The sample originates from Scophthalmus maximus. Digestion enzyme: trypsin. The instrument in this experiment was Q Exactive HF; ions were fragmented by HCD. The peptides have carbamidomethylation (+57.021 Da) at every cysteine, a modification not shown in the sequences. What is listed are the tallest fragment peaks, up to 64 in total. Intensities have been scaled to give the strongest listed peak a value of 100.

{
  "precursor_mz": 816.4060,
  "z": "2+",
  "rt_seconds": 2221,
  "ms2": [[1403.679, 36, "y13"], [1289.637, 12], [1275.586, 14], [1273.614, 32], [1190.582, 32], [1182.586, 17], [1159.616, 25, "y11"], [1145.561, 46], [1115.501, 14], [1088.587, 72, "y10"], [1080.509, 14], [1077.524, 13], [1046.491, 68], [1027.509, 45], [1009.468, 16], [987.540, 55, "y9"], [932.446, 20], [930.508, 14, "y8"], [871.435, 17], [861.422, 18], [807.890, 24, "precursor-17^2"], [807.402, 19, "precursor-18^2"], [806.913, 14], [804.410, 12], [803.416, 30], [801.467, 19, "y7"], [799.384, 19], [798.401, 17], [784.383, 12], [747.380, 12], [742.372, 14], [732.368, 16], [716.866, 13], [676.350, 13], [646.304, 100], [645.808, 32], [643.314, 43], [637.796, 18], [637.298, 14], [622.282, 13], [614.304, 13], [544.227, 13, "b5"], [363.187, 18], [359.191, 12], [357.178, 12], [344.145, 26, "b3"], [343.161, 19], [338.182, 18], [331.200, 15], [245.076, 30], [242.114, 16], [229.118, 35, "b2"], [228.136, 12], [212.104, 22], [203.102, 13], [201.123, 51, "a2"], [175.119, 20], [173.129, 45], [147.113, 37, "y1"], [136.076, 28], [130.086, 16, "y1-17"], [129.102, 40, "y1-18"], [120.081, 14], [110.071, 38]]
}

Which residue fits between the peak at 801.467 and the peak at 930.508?
The two peaks differ by 129.041; this matches glutamate (E), residue mass 129.043.

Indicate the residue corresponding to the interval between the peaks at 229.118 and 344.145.
The residue matching the gap of 115.027 is aspartate (D), residue mass 115.027.

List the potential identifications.
VEDEATGEVDDIIVK (prob. 0.99)